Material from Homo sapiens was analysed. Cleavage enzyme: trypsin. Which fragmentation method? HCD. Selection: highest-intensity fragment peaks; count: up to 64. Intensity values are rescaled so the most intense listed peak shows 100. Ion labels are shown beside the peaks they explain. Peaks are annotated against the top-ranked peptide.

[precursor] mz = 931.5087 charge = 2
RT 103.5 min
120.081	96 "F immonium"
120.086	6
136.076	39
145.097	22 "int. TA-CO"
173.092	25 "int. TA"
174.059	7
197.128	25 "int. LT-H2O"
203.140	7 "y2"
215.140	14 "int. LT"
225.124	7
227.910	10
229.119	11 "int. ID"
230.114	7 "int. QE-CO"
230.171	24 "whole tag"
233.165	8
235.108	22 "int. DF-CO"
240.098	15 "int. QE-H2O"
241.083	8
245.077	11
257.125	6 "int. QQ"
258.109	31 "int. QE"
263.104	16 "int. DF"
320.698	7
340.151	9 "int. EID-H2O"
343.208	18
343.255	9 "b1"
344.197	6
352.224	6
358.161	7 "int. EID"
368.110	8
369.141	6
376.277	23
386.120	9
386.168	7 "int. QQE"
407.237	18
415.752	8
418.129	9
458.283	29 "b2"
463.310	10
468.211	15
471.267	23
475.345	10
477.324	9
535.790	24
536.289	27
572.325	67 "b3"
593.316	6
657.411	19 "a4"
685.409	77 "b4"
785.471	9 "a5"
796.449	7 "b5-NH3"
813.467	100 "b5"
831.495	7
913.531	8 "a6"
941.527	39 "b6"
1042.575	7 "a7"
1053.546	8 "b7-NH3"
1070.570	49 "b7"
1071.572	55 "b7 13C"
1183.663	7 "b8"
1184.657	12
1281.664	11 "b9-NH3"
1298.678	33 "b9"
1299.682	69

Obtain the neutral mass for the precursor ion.
The m/z less the proton mass (1.00728), all multiplied by 2, is 1861.003 Da.

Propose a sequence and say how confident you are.
(tmt)-LDNLQQEIDFLTAL (confidence 0.99)

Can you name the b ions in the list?
b1, b2, b3, b4, b5, b6, b7, b8 and b9.

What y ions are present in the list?
y2.

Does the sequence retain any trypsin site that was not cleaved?
No site was missed.